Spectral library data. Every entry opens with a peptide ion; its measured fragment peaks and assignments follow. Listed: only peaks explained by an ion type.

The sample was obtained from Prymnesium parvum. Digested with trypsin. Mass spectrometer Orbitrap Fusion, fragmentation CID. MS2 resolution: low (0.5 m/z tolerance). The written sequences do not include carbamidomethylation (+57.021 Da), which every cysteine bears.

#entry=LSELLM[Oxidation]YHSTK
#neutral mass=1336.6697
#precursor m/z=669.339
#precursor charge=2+
Product m/z,int [%],Ion
312.18,18,b3-H2O+
330.20,21,b3+
335.25,30,y3+
443.33,15,b4+
472.21,25,y4+
635.41,14,y5+
660.82,100,parent-H2O++
661.29,57,parent-NH3++
765.31,15,y6-NH3+
782.35,23,y6+
895.47,17,y7+
Estimated confidence: 99%